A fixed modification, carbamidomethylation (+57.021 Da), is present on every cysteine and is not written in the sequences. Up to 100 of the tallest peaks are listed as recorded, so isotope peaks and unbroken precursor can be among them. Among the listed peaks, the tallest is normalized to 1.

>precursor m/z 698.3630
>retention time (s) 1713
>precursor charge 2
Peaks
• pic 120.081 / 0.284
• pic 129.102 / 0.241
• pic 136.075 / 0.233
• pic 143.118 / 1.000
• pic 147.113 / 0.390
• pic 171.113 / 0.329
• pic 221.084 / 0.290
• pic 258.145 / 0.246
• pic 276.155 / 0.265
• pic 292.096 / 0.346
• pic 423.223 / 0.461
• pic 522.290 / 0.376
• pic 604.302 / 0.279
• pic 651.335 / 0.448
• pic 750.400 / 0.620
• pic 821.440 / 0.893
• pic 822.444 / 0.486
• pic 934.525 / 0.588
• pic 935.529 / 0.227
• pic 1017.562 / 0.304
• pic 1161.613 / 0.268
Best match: GLGSM(+15.99)IAVEVFEK (high)
Formula: C62H102N14O20S; Monoisotopic mass: 1394.7116 Da; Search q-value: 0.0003
Identified fragments: 120.081 Imm-F, 129.102 y(1)-H2O, 143.118 a(2), 147.113 y(1), 171.113 b(2), 258.145 y(2)-H2O, 276.155 y(2), 292.096 internal-GSM(+15.99), 423.223 y(3), 522.290 y(4), 604.302 y(11)-H2O++, 651.335 y(5), 750.400 y(6), 821.440 y(7), 822.444 y(7) 13C, 934.525 y(8), 935.529 y(8) 13C, 1017.562 y(9)-CH4SO, 1161.613 y(11)-CH4SO

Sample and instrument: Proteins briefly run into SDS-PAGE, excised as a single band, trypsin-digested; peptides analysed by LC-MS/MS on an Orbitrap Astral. Recorded for this sample: material: biological traces on historical clothing; extract: SDS-PAGE single band, trypsin digest. The digestion used trypsin. Source instrument: Orbitrap Astral.